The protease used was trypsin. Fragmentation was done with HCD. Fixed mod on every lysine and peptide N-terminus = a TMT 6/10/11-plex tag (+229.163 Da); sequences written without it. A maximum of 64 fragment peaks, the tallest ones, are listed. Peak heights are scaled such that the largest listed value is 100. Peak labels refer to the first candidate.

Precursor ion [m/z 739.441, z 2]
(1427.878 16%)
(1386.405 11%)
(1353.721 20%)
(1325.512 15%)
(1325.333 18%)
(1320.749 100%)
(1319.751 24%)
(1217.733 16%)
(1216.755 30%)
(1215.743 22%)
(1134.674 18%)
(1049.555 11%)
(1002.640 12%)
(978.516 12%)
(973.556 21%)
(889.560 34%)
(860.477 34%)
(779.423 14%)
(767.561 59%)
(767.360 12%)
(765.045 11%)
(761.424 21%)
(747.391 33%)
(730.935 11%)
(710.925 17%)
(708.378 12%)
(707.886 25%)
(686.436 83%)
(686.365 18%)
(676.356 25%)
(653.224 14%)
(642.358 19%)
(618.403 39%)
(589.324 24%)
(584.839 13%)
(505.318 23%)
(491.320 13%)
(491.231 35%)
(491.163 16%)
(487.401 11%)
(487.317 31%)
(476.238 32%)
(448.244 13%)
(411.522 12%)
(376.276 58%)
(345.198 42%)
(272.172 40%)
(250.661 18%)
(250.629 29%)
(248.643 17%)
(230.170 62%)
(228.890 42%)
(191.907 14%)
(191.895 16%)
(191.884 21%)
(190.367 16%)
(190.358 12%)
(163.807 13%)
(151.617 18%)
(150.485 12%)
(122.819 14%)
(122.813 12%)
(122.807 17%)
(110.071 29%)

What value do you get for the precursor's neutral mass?
1476.867 Da; that is (m/z − 1.00728) times 2.

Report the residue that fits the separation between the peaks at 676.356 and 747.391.
The gap equals 71.035 and corresponds to alanine (A), which has a residue mass of 71.037.

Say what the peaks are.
{"376.276": "y1 +K", "505.318": "y2 +E", "618.403": "y3 +I", "889.560": "y6 +SAL", "1002.640": "y7 +L", "345.198": "b1 +D", "476.238": "b2 +M", "589.324": "b3 +L", "676.356": "b4 +S", "747.391": "b5 +A", "860.477": "b6 +L", "973.556": "b7 +I", "448.244": "a2", "230.170": "cleaved tag"}

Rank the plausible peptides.
DMLSALIEK
Confidence in the match: near certain

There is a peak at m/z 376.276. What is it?
The ion y1 accounts for m/z 376.276: the last residue (K), charge 1+.

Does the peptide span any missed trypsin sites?
No missed cleavages.